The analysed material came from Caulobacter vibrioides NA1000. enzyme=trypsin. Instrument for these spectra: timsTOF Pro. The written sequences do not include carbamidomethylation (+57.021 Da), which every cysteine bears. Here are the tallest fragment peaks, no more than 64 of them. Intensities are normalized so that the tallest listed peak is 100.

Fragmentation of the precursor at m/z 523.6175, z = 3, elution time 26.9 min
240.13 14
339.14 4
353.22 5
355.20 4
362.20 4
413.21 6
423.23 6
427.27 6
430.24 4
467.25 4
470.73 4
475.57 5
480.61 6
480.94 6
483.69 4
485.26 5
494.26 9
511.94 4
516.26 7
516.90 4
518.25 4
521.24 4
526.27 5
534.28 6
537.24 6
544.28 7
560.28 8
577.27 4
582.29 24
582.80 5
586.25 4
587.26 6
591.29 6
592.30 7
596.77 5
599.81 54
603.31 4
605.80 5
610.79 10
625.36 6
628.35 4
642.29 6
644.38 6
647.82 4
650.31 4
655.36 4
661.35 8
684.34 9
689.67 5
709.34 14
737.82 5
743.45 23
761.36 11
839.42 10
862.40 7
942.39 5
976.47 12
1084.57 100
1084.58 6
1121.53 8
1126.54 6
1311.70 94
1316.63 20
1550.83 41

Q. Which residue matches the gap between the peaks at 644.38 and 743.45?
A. They sit 99.07 apart, and that matches valine (V) (residue mass 99.07).

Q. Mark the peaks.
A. 644.38 -> y5, 743.45 -> y6 +V, 494.26 -> y8 2+ +ED, 1084.57 -> y9 +P, 599.81 -> y10 2+ +N, 1311.70 -> y11 +L, 480.61 -> y12 3+ +K, 427.27 -> y3-NH3, 485.26 -> y8-H2O 2+, 534.28 -> y9-NH3 2+, 591.29 -> y10-NH3 2+, 240.13 -> b2-H2O, 353.22 -> b3-H2O, 467.25 -> b4-H2O, 480.94 -> y12 3+ M+1

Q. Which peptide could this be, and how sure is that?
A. EKLNPEDVAELRR, firm